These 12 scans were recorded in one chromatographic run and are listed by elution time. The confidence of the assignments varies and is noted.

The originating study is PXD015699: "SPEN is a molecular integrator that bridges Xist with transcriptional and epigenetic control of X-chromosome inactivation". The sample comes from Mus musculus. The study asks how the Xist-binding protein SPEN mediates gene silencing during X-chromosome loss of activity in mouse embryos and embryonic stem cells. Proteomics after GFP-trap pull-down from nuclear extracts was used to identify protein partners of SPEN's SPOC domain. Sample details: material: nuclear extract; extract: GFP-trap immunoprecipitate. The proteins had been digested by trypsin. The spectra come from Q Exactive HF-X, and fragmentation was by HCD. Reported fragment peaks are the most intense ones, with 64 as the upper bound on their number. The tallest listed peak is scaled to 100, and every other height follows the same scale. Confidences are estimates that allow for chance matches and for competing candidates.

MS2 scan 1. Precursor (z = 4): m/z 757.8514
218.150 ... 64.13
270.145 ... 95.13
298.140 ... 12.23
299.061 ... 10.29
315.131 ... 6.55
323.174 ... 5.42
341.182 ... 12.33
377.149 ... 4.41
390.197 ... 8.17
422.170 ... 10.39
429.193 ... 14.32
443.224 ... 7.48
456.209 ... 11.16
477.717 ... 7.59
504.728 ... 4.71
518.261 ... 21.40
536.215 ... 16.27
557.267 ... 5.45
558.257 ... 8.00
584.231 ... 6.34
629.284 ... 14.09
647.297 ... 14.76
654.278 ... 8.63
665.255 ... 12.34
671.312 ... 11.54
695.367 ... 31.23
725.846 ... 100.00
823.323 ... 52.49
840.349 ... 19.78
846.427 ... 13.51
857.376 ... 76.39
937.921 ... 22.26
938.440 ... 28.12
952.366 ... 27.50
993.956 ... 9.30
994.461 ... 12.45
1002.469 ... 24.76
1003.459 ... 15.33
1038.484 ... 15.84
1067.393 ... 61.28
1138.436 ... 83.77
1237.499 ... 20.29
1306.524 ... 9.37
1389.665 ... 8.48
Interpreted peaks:
857.38: b9
218.15: y2
1002.47: y20++
518.26: y6
840.35: b9-NH3
647.30: y7
429.19: b9++
629.28: b7
846.43: y9
994.46: y20-NH3++ isotope
298.14: internal PAE
993.96: y20-NH3++
654.28: b14-H2O++
1389.67: y14
390.20: y4
558.26: b6
477.72: b10++
443.22: b5
315.13: b4
584.23: internal PAENGD
504.73: b11-NH3++
Top hit: ADAGKDANNPAENGDAKTDQAQKAEGAGDAK, 90%

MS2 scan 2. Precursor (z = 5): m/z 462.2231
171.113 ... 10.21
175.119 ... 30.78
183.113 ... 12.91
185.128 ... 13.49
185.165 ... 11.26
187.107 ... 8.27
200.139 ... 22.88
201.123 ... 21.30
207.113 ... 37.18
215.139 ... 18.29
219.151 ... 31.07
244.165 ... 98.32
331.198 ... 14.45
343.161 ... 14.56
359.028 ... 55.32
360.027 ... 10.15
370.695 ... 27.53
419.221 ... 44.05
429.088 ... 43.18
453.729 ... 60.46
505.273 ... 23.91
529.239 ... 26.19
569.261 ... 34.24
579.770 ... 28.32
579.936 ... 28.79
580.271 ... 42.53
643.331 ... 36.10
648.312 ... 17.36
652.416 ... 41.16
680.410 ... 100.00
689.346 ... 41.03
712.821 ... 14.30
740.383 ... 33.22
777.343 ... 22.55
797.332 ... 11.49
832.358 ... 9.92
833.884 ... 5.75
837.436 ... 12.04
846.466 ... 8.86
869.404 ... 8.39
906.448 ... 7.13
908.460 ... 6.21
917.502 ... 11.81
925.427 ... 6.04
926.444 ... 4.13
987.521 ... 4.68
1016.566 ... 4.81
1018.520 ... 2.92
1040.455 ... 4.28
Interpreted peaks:
453.73: y7++
580.27: y14+++ isotope
175.12: y1
579.94: y14+++
579.77: y9++
777.34: y12++
712.82: y11++
869.40: y14++
906.45: y7
833.88: y13++
Top hit: GALNDVALEEHHDYPNRSNR, 90%

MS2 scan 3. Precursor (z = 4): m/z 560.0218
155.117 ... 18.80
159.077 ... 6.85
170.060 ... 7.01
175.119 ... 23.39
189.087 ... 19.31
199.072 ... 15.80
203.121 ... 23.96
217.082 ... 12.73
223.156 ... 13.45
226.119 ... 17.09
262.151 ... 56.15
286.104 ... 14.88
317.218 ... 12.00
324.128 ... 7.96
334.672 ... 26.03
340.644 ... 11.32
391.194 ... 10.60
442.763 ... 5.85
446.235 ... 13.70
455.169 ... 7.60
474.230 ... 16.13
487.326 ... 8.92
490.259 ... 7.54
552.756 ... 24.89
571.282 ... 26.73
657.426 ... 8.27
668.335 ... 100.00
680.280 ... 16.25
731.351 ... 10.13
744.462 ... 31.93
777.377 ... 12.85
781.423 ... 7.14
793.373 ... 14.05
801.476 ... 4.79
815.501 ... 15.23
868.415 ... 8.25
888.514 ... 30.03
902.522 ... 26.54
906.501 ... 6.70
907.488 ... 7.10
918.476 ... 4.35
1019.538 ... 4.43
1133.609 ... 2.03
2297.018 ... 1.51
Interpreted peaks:
668.34: y6
262.15: y2
571.28: y5
334.67: y6++
175.12: y1
680.28: internal PQMADH
474.23: y4
777.38: b7
324.13: internal ADH
455.17: internal MADH
781.42: y7
918.48: y8
Top hit: LKDFGSEPQMADHLPPPDSR, 90%

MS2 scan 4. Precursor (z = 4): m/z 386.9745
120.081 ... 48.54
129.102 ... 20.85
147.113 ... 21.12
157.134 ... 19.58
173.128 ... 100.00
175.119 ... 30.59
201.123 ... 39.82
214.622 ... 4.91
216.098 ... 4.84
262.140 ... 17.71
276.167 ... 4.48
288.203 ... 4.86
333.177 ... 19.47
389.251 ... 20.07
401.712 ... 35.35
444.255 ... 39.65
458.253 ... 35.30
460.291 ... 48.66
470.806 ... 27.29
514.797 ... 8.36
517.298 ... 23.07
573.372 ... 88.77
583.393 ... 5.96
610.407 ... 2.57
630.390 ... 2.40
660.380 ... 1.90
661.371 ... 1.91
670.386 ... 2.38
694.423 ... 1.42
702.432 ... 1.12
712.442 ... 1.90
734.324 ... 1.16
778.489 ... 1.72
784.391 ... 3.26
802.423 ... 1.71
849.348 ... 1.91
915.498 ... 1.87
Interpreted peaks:
401.71: b7++
458.25: b8++
517.30: y5
147.11: y1
129.10: y1-H2O
333.18: y3
262.14: y2
514.80: b9++
214.62: b3++
915.50: b8
802.42: b7
Top hit: RRDISSSLIALADK, 99%

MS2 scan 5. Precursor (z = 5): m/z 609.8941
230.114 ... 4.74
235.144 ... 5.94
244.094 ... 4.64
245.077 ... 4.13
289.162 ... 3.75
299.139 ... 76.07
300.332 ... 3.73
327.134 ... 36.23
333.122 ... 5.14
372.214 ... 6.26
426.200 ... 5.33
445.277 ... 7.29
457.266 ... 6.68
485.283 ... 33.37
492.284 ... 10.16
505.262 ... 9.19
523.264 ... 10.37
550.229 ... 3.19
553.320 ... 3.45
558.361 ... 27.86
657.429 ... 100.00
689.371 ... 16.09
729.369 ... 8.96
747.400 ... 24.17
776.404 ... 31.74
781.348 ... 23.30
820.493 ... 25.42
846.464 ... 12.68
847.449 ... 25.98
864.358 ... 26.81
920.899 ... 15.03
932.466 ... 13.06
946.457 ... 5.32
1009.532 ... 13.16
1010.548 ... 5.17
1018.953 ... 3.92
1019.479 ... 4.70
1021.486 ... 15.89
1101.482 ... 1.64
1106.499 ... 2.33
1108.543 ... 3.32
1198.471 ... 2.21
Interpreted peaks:
864.36: b14++
747.40: y7
920.90: b15++
1009.53: y9
846.46: y8
505.26: y9++
230.11: b2
1018.95: b17++
Top hit: TQYHMGYFRDSPDELPVYVGTNEAKK, 60%; or other, 40%

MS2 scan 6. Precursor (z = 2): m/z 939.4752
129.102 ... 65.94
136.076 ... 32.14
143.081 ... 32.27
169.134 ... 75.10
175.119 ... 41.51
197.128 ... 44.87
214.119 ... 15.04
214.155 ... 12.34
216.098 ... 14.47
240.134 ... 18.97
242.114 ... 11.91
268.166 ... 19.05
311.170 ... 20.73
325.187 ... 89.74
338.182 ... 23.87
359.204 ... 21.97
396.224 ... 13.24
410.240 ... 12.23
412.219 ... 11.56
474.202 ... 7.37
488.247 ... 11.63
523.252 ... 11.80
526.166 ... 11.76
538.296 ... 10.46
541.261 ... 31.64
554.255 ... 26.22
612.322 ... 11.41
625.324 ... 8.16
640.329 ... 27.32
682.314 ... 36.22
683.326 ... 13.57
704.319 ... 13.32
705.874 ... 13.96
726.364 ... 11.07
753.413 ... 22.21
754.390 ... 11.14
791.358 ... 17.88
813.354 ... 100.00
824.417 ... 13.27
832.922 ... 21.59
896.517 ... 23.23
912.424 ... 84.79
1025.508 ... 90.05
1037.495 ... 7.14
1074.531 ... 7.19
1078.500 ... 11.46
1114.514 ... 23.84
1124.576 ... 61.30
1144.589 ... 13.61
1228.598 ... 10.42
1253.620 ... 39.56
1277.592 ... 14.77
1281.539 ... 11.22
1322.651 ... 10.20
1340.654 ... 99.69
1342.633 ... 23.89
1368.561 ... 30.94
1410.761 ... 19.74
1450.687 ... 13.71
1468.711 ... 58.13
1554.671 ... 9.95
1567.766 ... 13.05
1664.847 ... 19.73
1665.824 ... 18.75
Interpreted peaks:
813.35: y6
1340.65: y11
1025.51: y8
325.19: internal PVQ
912.42: y7
169.13: internal PV-CO
1124.58: y9
1468.71: y12
197.13: internal PV
175.12: y1
1253.62: y10
682.31: y5
143.08: b2
136.08: imm Y
541.26: internal PVQSE
640.33: internal PVQSEV
554.26: y4
338.18: y2
832.92: y14++
311.17: b4
268.17: internal APV
240.13: internal AAP
214.12: b3
216.10: internal QS
1450.69: y12-H2O
396.22: internal APVQ
1567.77: y13
410.24: b5
412.22: internal PVQS
538.30: b6
1322.65: y11-H2O
Top hit: AAAPVQSEVLVMQSEYR, 99%

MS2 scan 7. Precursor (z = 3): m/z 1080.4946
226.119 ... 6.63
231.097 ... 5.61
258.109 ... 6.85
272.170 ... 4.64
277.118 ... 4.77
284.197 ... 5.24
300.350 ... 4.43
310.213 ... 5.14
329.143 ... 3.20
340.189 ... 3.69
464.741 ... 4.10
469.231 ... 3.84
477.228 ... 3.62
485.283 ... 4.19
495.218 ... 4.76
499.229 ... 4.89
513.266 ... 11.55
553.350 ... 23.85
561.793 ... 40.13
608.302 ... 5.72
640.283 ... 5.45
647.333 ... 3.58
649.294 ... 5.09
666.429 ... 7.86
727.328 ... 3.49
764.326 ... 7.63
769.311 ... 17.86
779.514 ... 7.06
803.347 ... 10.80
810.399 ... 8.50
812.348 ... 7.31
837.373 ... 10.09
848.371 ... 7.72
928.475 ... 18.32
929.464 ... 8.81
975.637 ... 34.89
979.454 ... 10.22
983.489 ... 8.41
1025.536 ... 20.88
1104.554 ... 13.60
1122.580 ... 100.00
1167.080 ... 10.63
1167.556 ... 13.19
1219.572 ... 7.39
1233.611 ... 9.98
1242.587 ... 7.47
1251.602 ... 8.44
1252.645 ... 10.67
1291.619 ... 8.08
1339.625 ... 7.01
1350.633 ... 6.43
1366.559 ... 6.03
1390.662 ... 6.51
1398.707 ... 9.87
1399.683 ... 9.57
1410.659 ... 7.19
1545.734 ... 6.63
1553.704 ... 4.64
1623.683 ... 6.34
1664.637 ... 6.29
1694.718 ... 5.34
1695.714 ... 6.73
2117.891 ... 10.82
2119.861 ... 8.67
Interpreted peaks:
1122.58: y11
561.79: y11++
1025.54: y10
928.48: y9
769.31: b7
1104.55: y11-H2O
513.27: y10++
2117.89: b18
803.35: b14-H2O++
979.45: b9
1233.61: y12-H2O
1398.71: y13
1291.62: y23-H2O++
812.35: b14++
258.11: internal EQ
1695.71: b15 isotope
1623.68: b14
1366.56: b12
231.10: internal TE
1694.72: b15
277.12: internal FE
464.74: y9++
469.23: internal EPIE
340.19: internal EPI
329.14: internal QEA
Top hit: TAHNDTEPIEEEQEAFFEPPPGQGDDVLK, 90%

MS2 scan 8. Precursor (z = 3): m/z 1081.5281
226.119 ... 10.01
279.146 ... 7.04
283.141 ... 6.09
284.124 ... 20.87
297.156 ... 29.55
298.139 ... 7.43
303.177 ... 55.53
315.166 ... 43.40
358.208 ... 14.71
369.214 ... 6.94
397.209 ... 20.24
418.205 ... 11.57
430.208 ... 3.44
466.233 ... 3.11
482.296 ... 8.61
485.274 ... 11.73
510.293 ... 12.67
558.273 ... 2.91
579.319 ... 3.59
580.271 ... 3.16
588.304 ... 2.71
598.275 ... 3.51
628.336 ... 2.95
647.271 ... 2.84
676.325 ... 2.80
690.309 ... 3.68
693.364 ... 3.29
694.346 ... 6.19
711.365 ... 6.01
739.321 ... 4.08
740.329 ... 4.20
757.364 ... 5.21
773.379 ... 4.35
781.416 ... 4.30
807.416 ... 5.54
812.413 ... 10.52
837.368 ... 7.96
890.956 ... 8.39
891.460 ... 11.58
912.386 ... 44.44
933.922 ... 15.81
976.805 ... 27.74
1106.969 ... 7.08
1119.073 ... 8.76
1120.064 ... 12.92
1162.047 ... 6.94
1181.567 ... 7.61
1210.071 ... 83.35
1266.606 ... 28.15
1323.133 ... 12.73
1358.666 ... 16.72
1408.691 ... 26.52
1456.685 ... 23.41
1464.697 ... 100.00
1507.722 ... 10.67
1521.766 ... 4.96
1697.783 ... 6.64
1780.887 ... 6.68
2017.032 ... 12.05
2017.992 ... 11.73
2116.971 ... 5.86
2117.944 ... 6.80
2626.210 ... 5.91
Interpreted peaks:
1464.70: y25++
1210.07: y20++
303.18: y2
912.39: y7
315.17: b3
297.16: b3-H2O
1266.61: y21++
976.81: y25+++
284.12: internal PDA
397.21: internal LPDA
1358.67: y23++
933.92: y15++
1323.13: y22++
510.29: internal PDALL
418.21: y3
298.14: b3-NH3
694.35: b7-NH3
711.37: b7
807.42: b8-NH3
598.28: b6
693.36: b7-H2O
580.27: b6-H2O
647.27: y5
Top hit: NSLPDALLPNLLDRTPNEEIDHQNDDQR, 90%

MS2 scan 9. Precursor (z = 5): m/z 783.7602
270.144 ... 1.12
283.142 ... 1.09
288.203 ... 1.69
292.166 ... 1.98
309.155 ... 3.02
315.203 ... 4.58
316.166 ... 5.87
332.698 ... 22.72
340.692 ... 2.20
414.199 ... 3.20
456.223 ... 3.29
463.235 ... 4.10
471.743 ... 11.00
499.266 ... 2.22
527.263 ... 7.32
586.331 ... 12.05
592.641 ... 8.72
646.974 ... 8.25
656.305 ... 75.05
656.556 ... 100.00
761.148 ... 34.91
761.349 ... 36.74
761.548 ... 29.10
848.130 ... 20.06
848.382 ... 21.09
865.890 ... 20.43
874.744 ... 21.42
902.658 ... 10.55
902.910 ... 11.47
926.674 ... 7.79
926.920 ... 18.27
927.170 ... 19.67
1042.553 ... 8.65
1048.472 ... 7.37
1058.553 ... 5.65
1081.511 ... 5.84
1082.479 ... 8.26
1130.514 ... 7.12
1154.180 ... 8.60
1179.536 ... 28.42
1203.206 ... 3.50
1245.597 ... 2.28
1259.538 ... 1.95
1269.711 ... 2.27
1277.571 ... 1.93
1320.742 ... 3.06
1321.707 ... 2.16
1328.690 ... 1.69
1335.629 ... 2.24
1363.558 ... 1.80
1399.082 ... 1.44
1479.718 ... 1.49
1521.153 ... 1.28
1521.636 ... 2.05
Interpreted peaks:
332.70: y5++
874.74: y22+++
471.74: y7++
646.97: y16+++
527.26: b6
463.24: y7-NH3++
456.22: b5
309.16: b4
499.27: a6
288.20: y2
Top hit: GGPPFAFVEFEDPRDAEDAVYGRDGYDYDGYRLR, 90%

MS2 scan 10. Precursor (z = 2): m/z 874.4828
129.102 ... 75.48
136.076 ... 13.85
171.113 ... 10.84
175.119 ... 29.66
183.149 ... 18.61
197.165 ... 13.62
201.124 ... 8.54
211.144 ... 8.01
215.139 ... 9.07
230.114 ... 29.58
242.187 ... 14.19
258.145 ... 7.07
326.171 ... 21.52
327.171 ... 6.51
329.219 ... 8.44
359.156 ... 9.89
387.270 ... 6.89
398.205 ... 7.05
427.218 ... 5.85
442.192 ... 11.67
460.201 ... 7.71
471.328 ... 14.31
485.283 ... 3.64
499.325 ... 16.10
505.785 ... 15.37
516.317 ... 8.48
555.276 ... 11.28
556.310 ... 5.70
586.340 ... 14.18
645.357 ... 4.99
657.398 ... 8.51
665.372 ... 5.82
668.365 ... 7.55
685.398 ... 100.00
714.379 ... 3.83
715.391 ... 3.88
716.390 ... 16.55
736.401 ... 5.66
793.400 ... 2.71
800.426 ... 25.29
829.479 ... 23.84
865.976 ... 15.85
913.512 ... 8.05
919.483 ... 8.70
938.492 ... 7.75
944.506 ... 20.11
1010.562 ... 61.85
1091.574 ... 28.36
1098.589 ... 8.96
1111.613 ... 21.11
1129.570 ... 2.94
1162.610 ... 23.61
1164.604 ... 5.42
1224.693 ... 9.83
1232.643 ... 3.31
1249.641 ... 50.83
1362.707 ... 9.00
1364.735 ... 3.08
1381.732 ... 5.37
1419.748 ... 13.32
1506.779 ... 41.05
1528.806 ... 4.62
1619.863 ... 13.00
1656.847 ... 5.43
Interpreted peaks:
1249.64: y11
1506.78: y14
175.12: y1
1091.57: y9
829.48: y7
1162.61: y10
944.51: y8
716.39: y6
499.33: b5
865.98: prec-NH3++
471.33: a5
242.19: b2
1419.75: y13
1619.86: y15
919.48: b9
657.40: b7
516.32: y4
329.22: b3
258.15: internal LSG
387.27: y3
645.36: y5
1232.64: b12
Top hit: KLSGLSAFDIAEELVR, 99%

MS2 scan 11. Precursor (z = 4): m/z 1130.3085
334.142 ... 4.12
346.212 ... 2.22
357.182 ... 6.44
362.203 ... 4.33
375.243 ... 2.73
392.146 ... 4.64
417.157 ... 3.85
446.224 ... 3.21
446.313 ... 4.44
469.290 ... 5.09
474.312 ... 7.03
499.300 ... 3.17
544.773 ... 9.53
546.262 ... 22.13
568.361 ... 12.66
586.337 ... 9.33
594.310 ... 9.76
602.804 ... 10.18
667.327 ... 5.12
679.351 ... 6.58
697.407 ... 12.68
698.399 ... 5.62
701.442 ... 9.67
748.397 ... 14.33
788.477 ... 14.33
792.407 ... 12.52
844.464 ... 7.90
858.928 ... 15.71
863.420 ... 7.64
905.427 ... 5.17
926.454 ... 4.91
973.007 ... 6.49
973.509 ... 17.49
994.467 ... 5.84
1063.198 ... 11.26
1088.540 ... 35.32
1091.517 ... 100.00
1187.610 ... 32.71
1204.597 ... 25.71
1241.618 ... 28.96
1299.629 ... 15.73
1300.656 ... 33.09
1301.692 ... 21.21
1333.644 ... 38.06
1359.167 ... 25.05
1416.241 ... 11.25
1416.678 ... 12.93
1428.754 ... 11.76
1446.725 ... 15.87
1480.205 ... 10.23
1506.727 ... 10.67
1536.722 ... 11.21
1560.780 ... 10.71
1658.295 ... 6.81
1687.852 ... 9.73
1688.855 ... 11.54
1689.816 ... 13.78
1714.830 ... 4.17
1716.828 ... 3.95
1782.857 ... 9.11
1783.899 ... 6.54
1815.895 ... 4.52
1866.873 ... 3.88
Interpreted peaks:
1091.52: y9
1333.64: y11
1300.66: b13-NH3
1204.60: y10
546.26: y9++
1446.73: b14
748.40: y6
788.48: b8
1689.82: y14
1688.86: b16 isotope
1536.72: b28++
1560.78: y13
602.80: y10++
1687.85: b16
701.44: b7
863.42: y7
474.31: b4
973.01: b18++
994.47: y8
667.33: y11++
446.31: a4
334.14: internal FGE
446.22: internal DTKT
375.24: b3
346.21: internal VFV
Top hit: KVFVGGLSPDTSEEQIKEYFGAFGEIENIELPMDTKTNER, 90%

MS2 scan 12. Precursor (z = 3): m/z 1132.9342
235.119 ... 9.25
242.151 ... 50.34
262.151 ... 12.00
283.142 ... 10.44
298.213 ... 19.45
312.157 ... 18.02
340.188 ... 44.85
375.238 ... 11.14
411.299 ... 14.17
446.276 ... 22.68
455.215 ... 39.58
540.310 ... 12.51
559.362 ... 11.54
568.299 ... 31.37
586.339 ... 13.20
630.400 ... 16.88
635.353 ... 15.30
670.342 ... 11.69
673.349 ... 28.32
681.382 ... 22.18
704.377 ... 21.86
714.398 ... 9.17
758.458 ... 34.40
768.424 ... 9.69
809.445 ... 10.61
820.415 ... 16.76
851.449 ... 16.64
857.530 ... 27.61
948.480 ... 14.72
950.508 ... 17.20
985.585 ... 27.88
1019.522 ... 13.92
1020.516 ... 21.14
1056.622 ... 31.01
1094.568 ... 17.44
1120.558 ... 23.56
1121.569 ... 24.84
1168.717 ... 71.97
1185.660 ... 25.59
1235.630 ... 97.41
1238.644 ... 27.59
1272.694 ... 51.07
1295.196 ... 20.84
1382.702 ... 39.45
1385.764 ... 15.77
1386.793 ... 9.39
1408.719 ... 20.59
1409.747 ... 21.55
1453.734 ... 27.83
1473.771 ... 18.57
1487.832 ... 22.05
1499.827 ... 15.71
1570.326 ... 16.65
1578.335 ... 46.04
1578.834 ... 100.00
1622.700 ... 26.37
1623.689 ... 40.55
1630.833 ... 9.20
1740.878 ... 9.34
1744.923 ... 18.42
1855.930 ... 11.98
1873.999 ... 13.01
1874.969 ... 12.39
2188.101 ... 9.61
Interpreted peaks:
1578.83: y28++ isotope
1272.69: y12
242.15: b2
1578.34: y28++
340.19: internal PLE
455.22: internal PLED
758.46: y7
568.30: internal PLEDI
1056.62: y10
985.59: y9
857.53: y8
1185.66: y11
446.28: y4
681.38: internal PLEDII
1408.72: y25++
298.21: internal LAL
1744.92: y16
1094.57: y19++
630.40: y6
1385.76: y13
1499.83: y14
262.15: y2
1855.93: y17-H2O
559.36: y5
375.24: y3
809.45: b7
2188.10: y19
1630.83: y15
Top hit: IQPLEDIISTVWKENMNLSEAQVQALALSR, 99%